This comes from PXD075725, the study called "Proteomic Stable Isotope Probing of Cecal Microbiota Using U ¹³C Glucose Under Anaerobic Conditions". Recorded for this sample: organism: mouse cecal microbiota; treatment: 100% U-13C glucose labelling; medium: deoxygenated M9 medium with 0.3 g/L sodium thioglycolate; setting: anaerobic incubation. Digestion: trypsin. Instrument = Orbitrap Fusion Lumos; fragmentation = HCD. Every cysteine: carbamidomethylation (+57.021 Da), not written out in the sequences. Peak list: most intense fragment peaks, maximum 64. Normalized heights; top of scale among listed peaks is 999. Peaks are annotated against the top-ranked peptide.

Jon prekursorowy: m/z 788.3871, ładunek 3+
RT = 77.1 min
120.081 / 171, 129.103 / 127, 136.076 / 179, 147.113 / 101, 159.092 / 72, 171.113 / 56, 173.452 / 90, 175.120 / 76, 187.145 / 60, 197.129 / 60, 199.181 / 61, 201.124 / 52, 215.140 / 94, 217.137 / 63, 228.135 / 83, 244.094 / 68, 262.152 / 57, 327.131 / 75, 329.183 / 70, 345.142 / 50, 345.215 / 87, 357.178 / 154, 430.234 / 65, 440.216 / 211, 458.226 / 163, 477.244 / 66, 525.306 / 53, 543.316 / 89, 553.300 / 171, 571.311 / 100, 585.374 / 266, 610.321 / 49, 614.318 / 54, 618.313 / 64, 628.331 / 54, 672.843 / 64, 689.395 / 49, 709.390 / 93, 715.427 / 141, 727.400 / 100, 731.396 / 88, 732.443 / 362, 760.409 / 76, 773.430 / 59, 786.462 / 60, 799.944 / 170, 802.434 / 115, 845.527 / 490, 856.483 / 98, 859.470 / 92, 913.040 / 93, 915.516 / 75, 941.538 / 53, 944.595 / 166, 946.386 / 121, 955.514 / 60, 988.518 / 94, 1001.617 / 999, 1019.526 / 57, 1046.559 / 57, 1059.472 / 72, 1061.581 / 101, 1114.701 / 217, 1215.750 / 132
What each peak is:
147.113	y1 +K
345.215	y3 +PT
618.313	y6 +DGT
731.396	y7 +L
802.434	y8 +A
915.516	y9 +I
1046.559	y10 +M
129.103	y1-18
ID: GM[+15.9949]SALDQIAVDEAMIALDGTPTK
Match probability: 0.80
Other possibilities: GMSALDQIAVDEAM[+15.9949]IALDGTPTK (0.10)